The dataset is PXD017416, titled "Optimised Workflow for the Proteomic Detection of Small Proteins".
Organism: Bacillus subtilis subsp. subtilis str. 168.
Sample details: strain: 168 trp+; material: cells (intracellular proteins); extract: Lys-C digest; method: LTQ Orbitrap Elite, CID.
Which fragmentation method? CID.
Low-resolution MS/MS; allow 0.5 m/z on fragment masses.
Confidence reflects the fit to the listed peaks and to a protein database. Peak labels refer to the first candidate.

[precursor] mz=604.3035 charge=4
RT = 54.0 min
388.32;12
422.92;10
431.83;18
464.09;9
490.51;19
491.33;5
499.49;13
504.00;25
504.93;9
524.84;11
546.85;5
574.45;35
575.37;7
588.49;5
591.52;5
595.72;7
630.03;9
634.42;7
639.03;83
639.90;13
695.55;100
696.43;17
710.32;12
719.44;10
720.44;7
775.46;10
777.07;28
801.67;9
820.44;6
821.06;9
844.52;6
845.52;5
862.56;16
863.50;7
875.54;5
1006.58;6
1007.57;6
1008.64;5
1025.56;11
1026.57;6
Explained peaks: 388.32 -> b(6)++; 431.83 -> b(7)++; 464.09 -> y(11)+++; 524.84 -> y(8)++; 574.45 -> y(9)++; 630.03 -> y(10)-H2O++; 634.42 -> b(10)++; 639.03 -> y(10)++; 695.55 -> y(11)++; 710.32 -> y(17)+++; 775.46 -> b(6); 777.07 -> y(12)++; 820.44 -> y(13)++; 844.52 -> b(7)-H2O; 862.56 -> b(7); 863.50 -> b(7) isotope; 1025.56 -> b(8); 1026.57 -> b(8) isotope
Possible sequences: {"[Delta:H(2)C(2)]-LFRFANSYLEVMNERENQK": "very low"}
Observed mass: 2413.185 Da